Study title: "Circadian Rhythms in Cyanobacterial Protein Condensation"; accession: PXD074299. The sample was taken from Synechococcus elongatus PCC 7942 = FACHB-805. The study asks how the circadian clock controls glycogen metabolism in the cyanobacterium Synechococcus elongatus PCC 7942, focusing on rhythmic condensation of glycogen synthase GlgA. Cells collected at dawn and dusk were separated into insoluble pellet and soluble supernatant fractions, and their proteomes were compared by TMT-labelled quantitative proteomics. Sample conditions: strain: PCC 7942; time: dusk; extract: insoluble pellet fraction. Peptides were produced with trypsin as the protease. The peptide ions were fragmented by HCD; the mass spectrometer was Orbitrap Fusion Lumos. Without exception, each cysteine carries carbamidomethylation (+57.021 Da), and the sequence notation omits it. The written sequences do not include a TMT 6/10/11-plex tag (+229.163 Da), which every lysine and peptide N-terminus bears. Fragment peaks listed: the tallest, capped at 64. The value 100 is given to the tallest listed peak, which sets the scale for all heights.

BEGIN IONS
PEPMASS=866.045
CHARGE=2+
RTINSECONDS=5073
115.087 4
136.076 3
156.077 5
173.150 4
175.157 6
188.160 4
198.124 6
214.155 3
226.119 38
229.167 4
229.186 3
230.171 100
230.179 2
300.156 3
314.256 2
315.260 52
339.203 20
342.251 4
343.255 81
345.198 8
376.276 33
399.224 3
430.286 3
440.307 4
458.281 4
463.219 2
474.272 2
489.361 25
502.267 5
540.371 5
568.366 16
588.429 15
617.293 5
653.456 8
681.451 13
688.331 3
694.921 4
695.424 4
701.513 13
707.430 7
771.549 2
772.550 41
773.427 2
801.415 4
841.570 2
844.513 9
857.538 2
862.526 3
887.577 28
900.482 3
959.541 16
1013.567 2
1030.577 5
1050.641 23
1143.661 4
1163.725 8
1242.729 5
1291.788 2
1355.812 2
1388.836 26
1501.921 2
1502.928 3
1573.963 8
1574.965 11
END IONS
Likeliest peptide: LPQIYN(+0.98)ALVIK, near certain, 99%
Modifications: deamidation on N6; Molecular formula: C77[13C]8H141N15[15N]2O20; Theoretical neutral mass: 1730.0748 Da; Intensity explained: 86%; Bond coverage: 10 of 10; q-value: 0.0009; Residues the ladder does not order: none
What each peak is: 136.076 = Y immonium, 198.124 = PQ-CO internal, 226.119 = PQ internal, 230.171 = whole tag, 300.156 = N(+0.98)AL internal, 315.260 = a1, 339.203 = PQI internal, 343.255 = b1, 376.276 = y1, 399.224 = N(+0.98)ALV internal, 440.307 = b2, 463.219 = IYN(+0.98)A internal, 489.361 = y2, 502.267 = PQIY internal, 540.371 = a3, 568.366 = b3, 588.429 = y3, 617.293 = PQIYN(+0.98) internal, 653.456 = a4, 681.451 = b4, 688.331 = PQIYN(+0.98)A internal, 694.921 = y10^2, 695.424 = y10^2 M+1, 701.513 = y4, 772.550 = y5, 844.513 = b5, 857.538 = p-NH3^2, 887.577 = y6, 959.541 = b6, 1030.577 = b7, 1050.641 = y7, 1143.661 = b8, 1163.725 = y8, 1242.729 = b9, 1291.788 = y9, 1355.812 = b10, 1388.836 = y10